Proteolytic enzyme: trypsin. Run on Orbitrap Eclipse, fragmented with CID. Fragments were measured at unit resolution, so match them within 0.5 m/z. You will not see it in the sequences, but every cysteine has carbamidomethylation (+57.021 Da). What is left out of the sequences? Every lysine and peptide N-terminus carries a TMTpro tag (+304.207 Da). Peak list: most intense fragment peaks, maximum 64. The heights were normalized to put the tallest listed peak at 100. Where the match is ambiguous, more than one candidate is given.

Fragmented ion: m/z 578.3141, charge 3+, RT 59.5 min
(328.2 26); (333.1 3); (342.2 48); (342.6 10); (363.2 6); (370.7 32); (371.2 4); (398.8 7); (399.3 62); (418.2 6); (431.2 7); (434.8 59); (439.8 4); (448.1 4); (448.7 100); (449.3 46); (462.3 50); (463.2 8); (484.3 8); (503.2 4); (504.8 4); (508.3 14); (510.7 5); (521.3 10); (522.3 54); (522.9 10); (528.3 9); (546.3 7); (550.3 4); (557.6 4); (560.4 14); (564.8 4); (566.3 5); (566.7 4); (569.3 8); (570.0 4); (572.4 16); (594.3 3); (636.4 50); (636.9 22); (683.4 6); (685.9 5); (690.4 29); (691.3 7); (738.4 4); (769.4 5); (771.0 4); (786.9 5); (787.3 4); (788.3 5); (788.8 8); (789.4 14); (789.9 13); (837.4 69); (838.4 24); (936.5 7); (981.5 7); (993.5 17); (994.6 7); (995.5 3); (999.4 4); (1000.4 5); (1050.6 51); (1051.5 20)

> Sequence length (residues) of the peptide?
It has 14 residues.

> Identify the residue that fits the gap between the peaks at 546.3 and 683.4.
The gap amounts to 137.1; the matching residue is histidine (H) at residue mass 137.1.

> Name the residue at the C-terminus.
R = arginine.

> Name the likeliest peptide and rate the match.
1. GSPHGGVFLDVSTR | very strong

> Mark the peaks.
448.7 [b7^2], 837.4 [y7], 399.3 [b6^2], 522.3 [b8^2], 1050.6 [y10], 462.3 [y4], 636.4 [b10^2], 342.2 [b4^2], 370.7 [b5^2], 690.4 [y6], 838.4 [y7+i], 1051.5 [y10+i], 993.5 [y9], 572.4 [precursor-18^3], 528.3 [b3-18], 463.2 [y4+i], 431.2 [b2-18], 691.3 [y6+i], 546.3 [b3], 936.5 [y8], 994.6 [y9+i], 683.4 [b4], 363.2 [y3], 769.4 [a6], 685.9 [b11^2], 594.3 [y11^2]

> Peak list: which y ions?
y3, y4, y6, y7, y8, y9, y10 and y11.

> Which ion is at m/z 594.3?
mz=594.3; ion=y11^2; description=the last 11 residues (HGGVFLDVSTR), charge 2+

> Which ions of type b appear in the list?
b3, b4, b5, b6, b7, b8, b10 and b11.